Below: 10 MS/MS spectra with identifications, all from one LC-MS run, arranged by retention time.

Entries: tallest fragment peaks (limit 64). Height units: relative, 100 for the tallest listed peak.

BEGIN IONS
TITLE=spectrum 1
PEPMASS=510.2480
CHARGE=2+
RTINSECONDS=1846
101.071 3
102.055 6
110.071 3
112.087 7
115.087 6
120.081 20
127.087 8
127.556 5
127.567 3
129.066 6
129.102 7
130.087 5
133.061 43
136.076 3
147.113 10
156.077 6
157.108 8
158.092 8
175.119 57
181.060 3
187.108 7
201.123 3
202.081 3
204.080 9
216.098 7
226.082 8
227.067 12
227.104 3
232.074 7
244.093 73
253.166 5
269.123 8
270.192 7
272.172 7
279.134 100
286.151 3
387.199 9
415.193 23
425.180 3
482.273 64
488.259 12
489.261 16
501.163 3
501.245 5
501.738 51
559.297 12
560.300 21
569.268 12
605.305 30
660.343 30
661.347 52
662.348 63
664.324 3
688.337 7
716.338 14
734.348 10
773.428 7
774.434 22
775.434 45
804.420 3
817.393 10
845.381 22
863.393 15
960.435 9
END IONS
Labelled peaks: 175.119 = y(1)+; 605.305 = y(5)+; 734.348 = y(6)+; 863.393 = y(7)+; 286.151 = b(2)+; 415.193 = b(3)+; 569.268 = b(5)+; 716.338 = b(6)+; 845.381 = b(7)+; 157.108 = y(1)-H2O+; 158.092 = y(1)-NH3+; 269.123 = b(2)-NH3+; 387.199 = a(3)+; 501.245 = precursor-H2O++; 501.738 = precursor-NH3++; 102.055 = imm. E; 112.087 = imm. R-NH3; 120.081 = imm. F
Best hit: REEPGFER (99%)

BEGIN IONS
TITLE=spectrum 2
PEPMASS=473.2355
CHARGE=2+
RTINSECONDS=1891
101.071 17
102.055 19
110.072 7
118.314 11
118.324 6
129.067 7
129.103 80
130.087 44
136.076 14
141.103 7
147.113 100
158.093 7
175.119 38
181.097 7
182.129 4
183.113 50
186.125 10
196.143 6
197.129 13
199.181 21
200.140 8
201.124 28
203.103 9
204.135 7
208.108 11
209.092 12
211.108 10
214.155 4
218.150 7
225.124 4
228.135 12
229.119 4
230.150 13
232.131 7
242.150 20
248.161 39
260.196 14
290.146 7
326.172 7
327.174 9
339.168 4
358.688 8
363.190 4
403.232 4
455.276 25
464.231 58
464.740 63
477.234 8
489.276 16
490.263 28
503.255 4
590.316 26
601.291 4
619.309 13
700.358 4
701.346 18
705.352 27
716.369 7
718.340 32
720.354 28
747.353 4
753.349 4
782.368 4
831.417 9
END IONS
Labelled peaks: 175.119 = y(1)+; 290.146 = y(2)+; 403.232 = y(3)+; 490.263 = y(4)+; 619.309 = y(5)+; 720.354 = y(6)+; 158.093 = y(1)-NH3+; 601.291 = y(5)-H2O+; 208.108 = b(2)-H2O+; 209.092 = b(2)-NH3+; 753.349 = b(7)-H2O+; 101.071 = a(1)+; 464.231 = precursor-H2O++; 102.055 = imm. E
Best hit: QPTESLDR (99%)

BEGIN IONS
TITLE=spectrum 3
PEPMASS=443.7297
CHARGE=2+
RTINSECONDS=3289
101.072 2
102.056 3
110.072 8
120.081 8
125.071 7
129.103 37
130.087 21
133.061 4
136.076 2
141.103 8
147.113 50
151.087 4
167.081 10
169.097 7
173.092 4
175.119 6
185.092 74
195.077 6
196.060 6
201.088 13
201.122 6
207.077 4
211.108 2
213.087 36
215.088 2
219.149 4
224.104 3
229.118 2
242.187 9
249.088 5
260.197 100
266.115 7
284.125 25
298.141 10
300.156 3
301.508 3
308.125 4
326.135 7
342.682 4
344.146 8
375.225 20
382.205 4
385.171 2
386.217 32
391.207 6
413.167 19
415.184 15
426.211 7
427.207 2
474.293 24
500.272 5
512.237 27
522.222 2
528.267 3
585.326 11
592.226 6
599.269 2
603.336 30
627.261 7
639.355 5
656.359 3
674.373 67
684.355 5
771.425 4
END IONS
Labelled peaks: 147.113 = y(1)+; 260.197 = y(2)+; 375.225 = y(3)+; 474.293 = y(4)+; 603.336 = y(5)+; 674.373 = y(6)+; 771.425 = y(7)+; 386.217 = y(7)++; 213.087 = b(2)+; 284.125 = b(3)+; 413.167 = b(4)+; 512.237 = b(5)+; 627.261 = b(6)+; 129.103 = y(1)-H2O+; 130.087 = y(1)-NH3+; 242.187 = y(2)-H2O+; 585.326 = y(5)-H2O+; 656.359 = y(6)-H2O+; 195.077 = b(2)-H2O+; 266.115 = b(3)-H2O+; 185.092 = a(2)+; 385.171 = a(4)+; 599.269 = a(6)+; 141.103 = internal PA-CO; 169.097 = internal PA; 173.092 = internal AE-CO; 201.088 = internal AE; 201.122 = internal EV-CO; 211.108 = internal EV-H2O; 229.118 = internal EV; 298.141 = internal PAE; 300.156 = internal AEV; 326.135 = internal EVD-H2O; 344.146 = internal EVD; 415.184 = internal AEVD; 102.056 = imm. E
Best hit: DPAEVDIK (99%)

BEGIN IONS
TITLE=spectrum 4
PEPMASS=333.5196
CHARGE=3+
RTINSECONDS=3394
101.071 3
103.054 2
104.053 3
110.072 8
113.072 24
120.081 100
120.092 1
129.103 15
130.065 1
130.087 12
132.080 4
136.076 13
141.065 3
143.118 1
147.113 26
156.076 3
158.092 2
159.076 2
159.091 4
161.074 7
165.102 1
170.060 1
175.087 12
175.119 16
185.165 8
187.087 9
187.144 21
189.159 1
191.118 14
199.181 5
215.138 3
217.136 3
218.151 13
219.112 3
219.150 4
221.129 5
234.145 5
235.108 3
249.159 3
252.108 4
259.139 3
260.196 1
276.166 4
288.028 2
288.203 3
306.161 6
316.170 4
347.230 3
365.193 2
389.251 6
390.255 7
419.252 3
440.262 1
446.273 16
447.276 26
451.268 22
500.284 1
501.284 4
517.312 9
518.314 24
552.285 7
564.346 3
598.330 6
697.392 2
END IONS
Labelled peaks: 147.113 = y(1)+; 234.145 = y(2)+; 347.230 = y(3)+; 598.330 = y(5)+; 697.392 = y(6)+; 129.103 = y(1)-H2O+; 130.087 = y(1)-NH3+; 161.074 = a(2)+; 104.053 = imm. M; 110.072 = imm. H
Best hit: GMLVNHLSK (90%)

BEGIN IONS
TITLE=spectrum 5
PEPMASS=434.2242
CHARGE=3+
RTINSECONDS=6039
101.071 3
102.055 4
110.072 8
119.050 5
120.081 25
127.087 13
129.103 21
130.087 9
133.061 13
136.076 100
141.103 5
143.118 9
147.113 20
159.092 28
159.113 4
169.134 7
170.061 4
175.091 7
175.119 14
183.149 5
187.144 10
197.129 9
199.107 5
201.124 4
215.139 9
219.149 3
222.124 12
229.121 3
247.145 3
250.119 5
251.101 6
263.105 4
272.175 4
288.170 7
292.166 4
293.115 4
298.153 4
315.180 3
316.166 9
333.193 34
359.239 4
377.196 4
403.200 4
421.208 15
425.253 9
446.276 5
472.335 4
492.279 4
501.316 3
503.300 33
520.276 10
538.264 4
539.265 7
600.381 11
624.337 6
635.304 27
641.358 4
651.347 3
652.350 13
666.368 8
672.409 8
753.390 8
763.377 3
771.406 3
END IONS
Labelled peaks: 147.113 = y(1)+; 333.193 = y(2)+; 446.276 = y(3)+; 503.300 = y(4)+; 666.368 = y(5)+; 292.166 = b(2)+; 421.208 = b(3)+; 520.276 = b(4)+; 635.304 = b(5)+; 129.103 = y(1)-H2O+; 130.087 = y(1)-NH3+; 315.180 = y(2)-H2O+; 316.166 = y(2)-NH3+; 763.377 = y(6)-H2O+; 403.200 = b(3)-H2O+; 492.279 = a(4)+; 201.124 = internal EV-CO; 229.121 = internal EV; 293.115 = internal YE; 102.055 = imm. E; 136.076 = imm. Y; 159.092 = imm. W
Best hit: KYEVDYGIWK (99%)

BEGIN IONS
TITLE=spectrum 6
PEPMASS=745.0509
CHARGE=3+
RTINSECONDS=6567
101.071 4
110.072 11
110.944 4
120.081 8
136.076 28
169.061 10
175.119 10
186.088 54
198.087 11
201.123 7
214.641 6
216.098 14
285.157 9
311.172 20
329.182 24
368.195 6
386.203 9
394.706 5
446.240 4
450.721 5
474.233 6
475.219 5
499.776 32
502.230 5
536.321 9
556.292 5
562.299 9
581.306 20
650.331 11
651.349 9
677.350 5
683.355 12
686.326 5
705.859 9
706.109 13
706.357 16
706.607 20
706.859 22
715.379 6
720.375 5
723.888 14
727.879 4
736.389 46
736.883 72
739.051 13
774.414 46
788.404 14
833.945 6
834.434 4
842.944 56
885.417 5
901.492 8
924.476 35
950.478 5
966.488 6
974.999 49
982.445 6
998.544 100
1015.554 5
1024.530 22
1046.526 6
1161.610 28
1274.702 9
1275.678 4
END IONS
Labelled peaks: 175.119 = y(1)+; 214.641 = y(3)++; 715.379 = y(6)+; 723.888 = y(13)++; 774.414 = y(14)++; 842.944 = y(15)++; 924.476 = y(16)++; 974.999 = y(17)++; 650.331 = y(17)+++; 1024.530 = y(18)++; 683.355 = y(18)+++; 186.088 = b(2)+; 285.157 = b(3)+; 386.203 = b(4)+; 686.326 = b(6)+; 833.945 = y(15)-H2O++; 834.434 = y(15)-NH3++; 966.488 = y(17)-NH3++; 169.061 = b(2)-NH3+; 368.195 = b(4)-H2O+; 739.051 = precursor-H2O+++; 311.172 = internal QVT-H2O; 329.182 = internal QVT; 101.071 = imm. Q; 110.072 = imm. H; 120.081 = imm. F; 136.076 = imm. Y
Best hit: GQVTYHTAETFVLATGERPR (90%)

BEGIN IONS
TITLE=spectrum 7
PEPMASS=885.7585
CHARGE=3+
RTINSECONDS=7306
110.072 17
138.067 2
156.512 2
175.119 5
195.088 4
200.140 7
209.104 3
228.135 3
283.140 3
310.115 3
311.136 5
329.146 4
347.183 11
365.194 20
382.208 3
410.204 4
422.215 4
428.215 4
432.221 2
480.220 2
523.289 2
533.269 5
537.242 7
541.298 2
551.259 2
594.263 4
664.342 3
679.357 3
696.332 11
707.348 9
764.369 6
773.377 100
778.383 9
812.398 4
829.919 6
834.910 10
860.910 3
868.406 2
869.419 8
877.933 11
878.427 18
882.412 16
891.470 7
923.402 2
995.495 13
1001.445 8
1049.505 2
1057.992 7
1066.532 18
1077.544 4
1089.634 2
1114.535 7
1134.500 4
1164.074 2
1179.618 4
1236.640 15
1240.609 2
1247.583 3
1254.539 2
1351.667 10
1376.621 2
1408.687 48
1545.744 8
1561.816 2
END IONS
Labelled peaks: 175.119 = y(1)+; 1134.500 = y(11)+; 1247.583 = y(12)+; 1376.621 = y(13)+; 923.402 = y(17)++; 1001.445 = y(19)++; 1057.992 = y(20)++; 1114.535 = y(21)++; 1164.074 = y(22)++; 329.146 = b(4)+; 428.215 = b(5)+; 541.298 = b(6)+; 1408.687 = b(14)+; 311.136 = b(4)-H2O+; 410.204 = b(5)-H2O+; 523.289 = b(6)-H2O+; 696.332 = b(14)-NH3++; 228.135 = internal GAV; 110.072 = imm. H
Best hit: EAGAVIIGVSNMHELGTGTTGC(+57.02)NPNR (90%)

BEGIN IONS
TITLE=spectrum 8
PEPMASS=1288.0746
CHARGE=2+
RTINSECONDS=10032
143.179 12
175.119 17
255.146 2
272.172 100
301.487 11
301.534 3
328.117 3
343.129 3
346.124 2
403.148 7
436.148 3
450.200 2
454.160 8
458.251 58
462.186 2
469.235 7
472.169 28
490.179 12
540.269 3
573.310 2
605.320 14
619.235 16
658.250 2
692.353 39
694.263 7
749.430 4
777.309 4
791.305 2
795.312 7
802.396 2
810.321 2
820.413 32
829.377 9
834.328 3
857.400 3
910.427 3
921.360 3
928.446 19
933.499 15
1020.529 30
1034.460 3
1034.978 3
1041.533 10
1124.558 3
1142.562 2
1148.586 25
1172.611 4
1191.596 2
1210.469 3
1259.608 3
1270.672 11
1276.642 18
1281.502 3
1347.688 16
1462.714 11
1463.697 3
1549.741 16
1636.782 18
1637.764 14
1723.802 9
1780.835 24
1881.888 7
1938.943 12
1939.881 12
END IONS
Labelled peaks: 175.119 = y(1)+; 272.172 = y(2)+; 458.251 = y(3)+; 605.320 = y(4)+; 692.353 = y(5)+; 820.413 = y(6)+; 933.499 = y(7)+; 1020.529 = y(8)+; 1148.586 = y(9)+; 1276.642 = y(10)+; 1347.688 = y(11)+; 1462.714 = y(12)+; 1549.741 = y(13)+; 1636.782 = y(14)+; 1723.802 = y(15)+; 1780.835 = y(16)+; 1881.888 = y(17)+; 346.124 = b(3)+; 403.148 = b(4)+; 490.179 = b(5)+; 694.263 = b(7)+; 795.312 = b(8)+; 255.146 = y(2)-NH3+; 802.396 = y(6)-H2O+; 1259.608 = y(10)-NH3+; 1034.978 = y(19)-NH3++; 328.117 = b(3)-H2O+; 472.169 = b(5)-H2O+; 619.235 = b(6)-H2O+; 777.309 = b(8)-H2O+; 834.328 = b(9)-H2O+; 921.360 = b(10)-H2O+; 1210.469 = b(13)-H2O+; 1281.502 = b(14)-H2O+; 462.186 = a(5)+
Best hit: (+42.01)-STDGSFGTGSSSDAQQSLQSFWPR (99%)

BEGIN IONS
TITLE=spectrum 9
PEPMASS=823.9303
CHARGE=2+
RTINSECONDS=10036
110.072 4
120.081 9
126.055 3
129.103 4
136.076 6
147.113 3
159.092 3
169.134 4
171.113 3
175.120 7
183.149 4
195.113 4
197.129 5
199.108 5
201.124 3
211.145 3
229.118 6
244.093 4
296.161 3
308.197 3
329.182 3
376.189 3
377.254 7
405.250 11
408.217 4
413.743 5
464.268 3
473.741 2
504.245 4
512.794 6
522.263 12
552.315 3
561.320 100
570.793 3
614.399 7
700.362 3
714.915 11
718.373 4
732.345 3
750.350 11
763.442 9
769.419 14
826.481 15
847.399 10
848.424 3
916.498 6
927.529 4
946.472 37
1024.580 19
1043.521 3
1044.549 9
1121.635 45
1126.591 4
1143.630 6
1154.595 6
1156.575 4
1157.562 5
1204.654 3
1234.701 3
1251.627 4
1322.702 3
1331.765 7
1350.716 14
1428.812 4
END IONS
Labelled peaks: 175.120 = y(1)+; 769.419 = y(7)+; 916.498 = y(8)+; 1044.549 = y(9)+; 1143.630 = y(10)+; 244.093 = b(3)+; 504.245 = b(5)+; 1126.591 = y(10)-NH3+; 120.081 = imm. F
Best hit: AGDLFVQFPPSELAR (90%)
Another precursor seems to contribute: VPPPPETPMPPPLPPTPDQVIVR [z=3] - 197.129 = b(2)+; 614.399 = y(5)+; 718.373 = b(7)+; 826.481 = y(7)+; 927.529 = y(8)+; 946.472 = b(9)+; 1024.580 = y(9)+; 1043.521 = b(10)+; 1121.635 = y(10)+; 1331.765 = y(12)+; 1350.716 = b(13)+

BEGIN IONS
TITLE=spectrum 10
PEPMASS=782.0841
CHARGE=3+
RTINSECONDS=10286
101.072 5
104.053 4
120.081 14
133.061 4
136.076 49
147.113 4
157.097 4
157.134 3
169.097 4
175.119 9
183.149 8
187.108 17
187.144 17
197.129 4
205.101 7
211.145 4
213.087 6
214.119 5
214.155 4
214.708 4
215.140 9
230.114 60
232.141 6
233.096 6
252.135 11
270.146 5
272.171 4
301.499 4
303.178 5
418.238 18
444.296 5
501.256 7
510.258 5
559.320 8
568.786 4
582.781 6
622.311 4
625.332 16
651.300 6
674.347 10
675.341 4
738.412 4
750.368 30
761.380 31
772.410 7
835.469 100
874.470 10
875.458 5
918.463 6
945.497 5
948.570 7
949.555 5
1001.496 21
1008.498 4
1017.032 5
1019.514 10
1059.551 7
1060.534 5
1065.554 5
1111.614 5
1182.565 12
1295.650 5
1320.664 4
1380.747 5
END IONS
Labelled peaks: 175.119 = y(1)+; 625.332 = y(5)+; 738.412 = y(6)+; 835.469 = y(7)+; 418.238 = y(7)++; 1111.614 = y(9)+; 1380.747 = y(12)+; 1017.032 = y(18)++; 1065.554 = y(19)++; 215.140 = b(2)+; 197.129 = b(2)-H2O+; 187.144 = a(2)+; 252.135 = internal PAT-H2O; 270.146 = internal PAT; 651.300 = internal PPPETE; 136.076 = imm. Y
Best hit: TIPPPETEVPATYIPISVTYR (90%)

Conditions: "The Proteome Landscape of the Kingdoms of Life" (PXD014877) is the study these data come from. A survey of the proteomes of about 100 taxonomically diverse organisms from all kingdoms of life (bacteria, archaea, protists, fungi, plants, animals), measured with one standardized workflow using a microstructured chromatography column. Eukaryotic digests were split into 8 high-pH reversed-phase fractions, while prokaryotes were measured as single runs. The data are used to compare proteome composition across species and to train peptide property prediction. The sample: organism: Gallus gallus; fraction: high-pH fraction 7. Proteins were proteolysed with trypsin. Which instrument and fragmentation? Q Exactive and HCD.